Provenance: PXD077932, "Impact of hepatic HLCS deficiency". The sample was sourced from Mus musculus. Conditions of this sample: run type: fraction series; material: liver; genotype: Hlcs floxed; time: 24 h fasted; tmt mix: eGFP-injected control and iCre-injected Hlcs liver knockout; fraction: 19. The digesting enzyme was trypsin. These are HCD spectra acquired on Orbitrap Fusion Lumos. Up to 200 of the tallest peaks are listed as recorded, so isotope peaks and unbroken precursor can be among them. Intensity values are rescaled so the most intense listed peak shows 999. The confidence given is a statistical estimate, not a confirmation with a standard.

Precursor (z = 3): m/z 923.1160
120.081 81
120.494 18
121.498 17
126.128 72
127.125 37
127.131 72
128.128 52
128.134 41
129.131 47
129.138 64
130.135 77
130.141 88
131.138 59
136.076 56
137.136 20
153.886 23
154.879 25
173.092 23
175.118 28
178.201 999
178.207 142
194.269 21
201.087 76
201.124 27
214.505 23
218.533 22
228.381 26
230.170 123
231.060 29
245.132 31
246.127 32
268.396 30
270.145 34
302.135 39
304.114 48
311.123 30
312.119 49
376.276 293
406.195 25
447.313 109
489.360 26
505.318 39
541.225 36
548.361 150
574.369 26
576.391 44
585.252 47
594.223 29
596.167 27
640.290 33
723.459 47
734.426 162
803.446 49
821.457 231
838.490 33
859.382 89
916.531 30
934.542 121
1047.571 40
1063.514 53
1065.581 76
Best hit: AETSDVANAVLDGADC(+57.02)IMLSGETAK(+229.16)
Probability: 0.90
Theoretical neutral mass: 2766.3255 Da
Precursor error: +0.3 ppm
Explained intensity: 52%
Bonds covered: 10 of 24
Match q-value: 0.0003
Organism: Mus musculus
Observed mass: 2766.326 Da
Explained peaks: y_1 376.28, y_2 447.31, y_3 548.36, y_5 734.43, y_6 821.46, y_7 934.54, y_8 1065.58, b_2 201.09, b_3 302.14, b_9 859.38, y_6-H2O 803.45, y_7-H2O 916.53, y_8-H2O 1047.57, b_6-H2O 585.25, a_2 173.09, internal TSD 304.11, intact tag 230.17, reporter 126.13, reporter 127.13, reporter 127.13, reporter 128.13, reporter 128.13, reporter 129.13, reporter 129.14, reporter 130.14, reporter 130.14, reporter 131.14